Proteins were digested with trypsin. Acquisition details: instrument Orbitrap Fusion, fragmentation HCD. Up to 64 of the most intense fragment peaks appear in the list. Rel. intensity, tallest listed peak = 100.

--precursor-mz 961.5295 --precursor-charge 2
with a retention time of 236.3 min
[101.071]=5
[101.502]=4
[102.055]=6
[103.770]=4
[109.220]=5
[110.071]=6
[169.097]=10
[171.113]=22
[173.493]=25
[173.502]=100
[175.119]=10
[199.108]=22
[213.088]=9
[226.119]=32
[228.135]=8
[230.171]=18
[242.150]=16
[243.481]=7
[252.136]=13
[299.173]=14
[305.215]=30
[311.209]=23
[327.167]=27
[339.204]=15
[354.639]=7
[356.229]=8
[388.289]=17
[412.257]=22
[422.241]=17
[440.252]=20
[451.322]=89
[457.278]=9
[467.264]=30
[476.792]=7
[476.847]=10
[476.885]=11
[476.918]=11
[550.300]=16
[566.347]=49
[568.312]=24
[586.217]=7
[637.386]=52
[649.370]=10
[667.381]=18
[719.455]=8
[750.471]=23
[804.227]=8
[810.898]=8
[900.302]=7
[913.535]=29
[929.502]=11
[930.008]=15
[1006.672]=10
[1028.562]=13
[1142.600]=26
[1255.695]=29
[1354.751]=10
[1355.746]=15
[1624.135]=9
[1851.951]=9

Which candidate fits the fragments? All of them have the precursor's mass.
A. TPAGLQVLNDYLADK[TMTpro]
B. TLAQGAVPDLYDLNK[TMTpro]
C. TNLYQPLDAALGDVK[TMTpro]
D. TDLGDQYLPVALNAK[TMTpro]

TPAGLQVLNDYLADK[TMTpro], listed as A. b and y ions matched: 14 for A, 1 for B, 1 for C and 1 for D.

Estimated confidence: high, 99%
Peak labels: immonium Q = 101.071; int PA = 169.097; a2 = 171.113; b2 = 199.108; int PAG = 226.119; int QV = 228.135; a3 = 242.150; b3-H2O = 252.136; a4 = 299.173; whole tag = 305.215; b4 = 327.167; int PAGL = 339.204; a5 = 412.257; b5-H2O = 422.241; b5 = 440.252; y1 = 451.322; int PAGLQ = 467.264; b6-H2O = 550.300; y2 = 566.347; b6 = 568.312; y3 = 637.386; b7-H2O = 649.370; b7 = 667.381; y4 = 750.471; y5 = 913.535; y6 = 1028.562; y7 = 1142.600; y8 = 1255.695; y9 = 1354.751; y9 iso1 = 1355.746